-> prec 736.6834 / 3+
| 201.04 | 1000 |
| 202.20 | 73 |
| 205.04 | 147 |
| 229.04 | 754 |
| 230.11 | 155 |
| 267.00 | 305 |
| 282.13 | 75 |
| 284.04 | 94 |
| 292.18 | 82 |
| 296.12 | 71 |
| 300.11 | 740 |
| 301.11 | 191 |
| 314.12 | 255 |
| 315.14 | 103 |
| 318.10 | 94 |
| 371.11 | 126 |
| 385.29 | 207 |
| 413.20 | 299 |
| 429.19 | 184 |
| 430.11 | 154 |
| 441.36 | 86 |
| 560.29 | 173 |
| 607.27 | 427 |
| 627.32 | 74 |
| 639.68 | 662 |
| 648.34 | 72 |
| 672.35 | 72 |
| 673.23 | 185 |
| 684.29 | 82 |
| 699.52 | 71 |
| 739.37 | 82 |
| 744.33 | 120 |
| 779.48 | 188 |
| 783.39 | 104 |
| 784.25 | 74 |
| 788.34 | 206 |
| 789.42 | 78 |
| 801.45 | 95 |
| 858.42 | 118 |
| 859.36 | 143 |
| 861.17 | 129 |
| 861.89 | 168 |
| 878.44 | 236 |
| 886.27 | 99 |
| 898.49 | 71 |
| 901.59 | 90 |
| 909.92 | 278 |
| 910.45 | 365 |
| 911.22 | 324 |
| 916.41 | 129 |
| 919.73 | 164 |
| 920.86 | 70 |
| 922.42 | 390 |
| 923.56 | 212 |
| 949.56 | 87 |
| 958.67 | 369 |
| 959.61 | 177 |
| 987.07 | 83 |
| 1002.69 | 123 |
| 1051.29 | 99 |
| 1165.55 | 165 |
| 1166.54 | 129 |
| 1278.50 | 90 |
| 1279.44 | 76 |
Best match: DLAAPTDVFIDKPPTGESSTM[Oxidation]
Estimated probability: 99%
Mods: oxidation on M21 | Chemical formula: C95H150N22O36S | Calculated mass: 2207.0304 Da | Precursor error: -0.9 ppm | Share of listed intensity explained: 47% | Bond coverage: 11 of 20 | Neutral mass: 2207.028 Da | Cleavage: one end was not made by the enzyme
What each peak is: 201.04 [a2], 229.04 [b2], 267.00 [y2], 282.13 [b3-18], 300.11 [b3], 371.11 [b4], 441.36 [y4], 627.32 [y6], 639.68 [y12^2], 684.29 [b7], 783.39 [b8], 861.89 [y16-18^2], 910.45 [y17-18^2], 919.73 [y17^2], 922.42 [y9], 923.56 [y9 isotope], 1165.55 [y11], 1166.54 [y11 isotope], 1278.50 [y12], 1279.44 [y12 isotope]

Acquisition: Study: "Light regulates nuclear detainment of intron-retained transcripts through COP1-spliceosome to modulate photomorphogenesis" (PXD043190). In terms of species, the sample is from Arabidopsis thaliana. Recorded for this sample: genotype: DCS6 overexpression (YFP tag); treatment: immunoprecipitation bait DCS6 (YFP tag). Protein digestion was performed with trypsin. Instrument and fragmentation method: Orbitrap Fusion, HCD. Fragment m/z values are accurate only to about 0.5.